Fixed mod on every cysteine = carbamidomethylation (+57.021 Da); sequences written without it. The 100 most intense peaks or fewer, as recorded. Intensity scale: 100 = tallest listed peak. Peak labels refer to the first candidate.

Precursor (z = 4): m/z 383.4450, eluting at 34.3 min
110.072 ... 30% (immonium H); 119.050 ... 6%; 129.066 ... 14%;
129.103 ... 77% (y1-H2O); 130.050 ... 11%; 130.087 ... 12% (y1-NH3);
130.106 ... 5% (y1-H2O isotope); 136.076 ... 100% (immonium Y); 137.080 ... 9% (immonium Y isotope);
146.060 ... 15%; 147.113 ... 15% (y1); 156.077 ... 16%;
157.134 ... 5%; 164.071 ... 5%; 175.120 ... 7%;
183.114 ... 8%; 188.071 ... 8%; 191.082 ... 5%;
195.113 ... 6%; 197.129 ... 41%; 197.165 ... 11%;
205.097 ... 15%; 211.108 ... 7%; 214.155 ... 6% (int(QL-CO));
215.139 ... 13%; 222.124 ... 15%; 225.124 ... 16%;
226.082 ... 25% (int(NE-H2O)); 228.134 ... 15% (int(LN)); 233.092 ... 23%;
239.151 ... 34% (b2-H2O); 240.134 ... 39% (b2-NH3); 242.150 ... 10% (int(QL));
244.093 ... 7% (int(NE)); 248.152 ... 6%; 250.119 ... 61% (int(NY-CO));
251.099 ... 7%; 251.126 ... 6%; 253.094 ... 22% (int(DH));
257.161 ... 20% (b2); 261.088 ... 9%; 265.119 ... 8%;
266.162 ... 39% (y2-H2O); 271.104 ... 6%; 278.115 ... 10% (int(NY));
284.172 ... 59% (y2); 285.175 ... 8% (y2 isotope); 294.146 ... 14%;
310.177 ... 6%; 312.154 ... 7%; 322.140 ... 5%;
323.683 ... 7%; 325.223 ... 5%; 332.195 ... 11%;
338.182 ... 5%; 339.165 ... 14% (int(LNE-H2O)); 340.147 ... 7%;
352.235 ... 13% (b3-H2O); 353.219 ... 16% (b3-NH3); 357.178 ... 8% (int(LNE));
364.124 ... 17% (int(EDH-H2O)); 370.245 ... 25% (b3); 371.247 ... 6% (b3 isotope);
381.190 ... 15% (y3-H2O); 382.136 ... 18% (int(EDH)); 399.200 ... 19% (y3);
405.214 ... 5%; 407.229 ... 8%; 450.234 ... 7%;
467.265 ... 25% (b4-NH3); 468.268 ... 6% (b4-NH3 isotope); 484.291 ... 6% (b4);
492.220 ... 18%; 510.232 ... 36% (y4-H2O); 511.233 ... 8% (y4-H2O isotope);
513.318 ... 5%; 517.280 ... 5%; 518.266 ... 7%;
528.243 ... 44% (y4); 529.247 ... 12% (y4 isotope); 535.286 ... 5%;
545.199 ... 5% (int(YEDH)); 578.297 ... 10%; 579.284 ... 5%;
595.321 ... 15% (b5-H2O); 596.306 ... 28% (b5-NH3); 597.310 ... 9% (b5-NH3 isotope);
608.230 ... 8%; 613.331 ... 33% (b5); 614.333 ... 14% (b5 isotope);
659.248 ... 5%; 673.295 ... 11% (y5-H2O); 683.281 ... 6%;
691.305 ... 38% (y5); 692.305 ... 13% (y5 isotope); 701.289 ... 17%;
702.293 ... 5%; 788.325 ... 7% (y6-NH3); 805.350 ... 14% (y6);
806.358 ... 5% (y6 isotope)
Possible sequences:
1. KQLNEINYEDHK (prob. 0.99)
Mods: none; Molecular formula: C66H103N19O23; Precursor error: +2.3 ppm; Explained intensity: 70%; Cleavages seen: 10 of 11; Taxon: Homo sapiens

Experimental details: Species sampled: Homo sapiens. Tandem mass spectra were obtained by HCD.